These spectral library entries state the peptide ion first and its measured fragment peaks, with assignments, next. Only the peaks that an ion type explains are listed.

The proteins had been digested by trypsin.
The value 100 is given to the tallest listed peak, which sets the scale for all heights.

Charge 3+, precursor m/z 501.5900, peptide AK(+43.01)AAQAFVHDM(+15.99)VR
175.119 -- 100 y(1)
120.081 -- 51 immonium F
472.249 -- 49 y(4)-CH4SO
226.119 -- 45 b(2)-NH3
271.140 -- 36 int AAQ
673.308 -- 35 y(5)
609.309 -- 34 y(5)-CH4SO
926.484 -- 21 y(8)-CH4SO
551.262 -- 20 y(9)-NH3²⁺
855.449 -- 20 y(7)-CH4SO
716.356 -- 20 y(12)²⁺
708.383 -- 19 y(6)-CH4SO
772.376 -- 18 y(6)
243.147 -- 18 b(2)
595.290 -- 17 y(10)²⁺
919.441 -- 16 y(7)
337.156 -- 16 y(5)²⁺
342.178 -- 14 int AAQA
158.093 -- 14 y(1)-NH3
990.484 -- 14 y(8)
495.744 -- 13 y(8)²⁺
630.810 -- 12 y(11)²⁺
536.248 -- 12 y(4)
274.187 -- 11 y(2)
297.155 -- 11 b(3)-NH3
550.771 -- 10 y(9)-H2O²⁺
357.225 -- 9 y(3)-CH4SO
305.159 -- 9 y(5)-CH4SO²⁺
314.183 -- 9 b(3)
P(correct): 85%

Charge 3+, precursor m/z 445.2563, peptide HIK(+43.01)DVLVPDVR
274.187 -- 100 y(2)
486.266 -- 43 y(4)
175.119 -- 27 y(1)
636.345 -- 25 b(5)
243.637 -- 15 y(4)²⁺
537.277 -- 14 b(4)
251.150 -- 13 b(2)
389.212 -- 9 y(3)
223.155 -- 9 a(2)
585.335 -- 8 y(5)
749.428 -- 7 b(6)
520.251 -- 7 b(4)-NH3
257.160 -- 5 y(2)-NH3
608.350 -- 5 a(5)
158.093 -- 4 y(1)-NH3
619.314 -- 4 b(5)-NH3
469.239 -- 3 y(4)-NH3
405.223 -- 2 b(3)-NH3
422.253 -- 2 b(3)
312.155 -- 2 int VPD
721.433 -- 2 a(6)
P(correct): 90%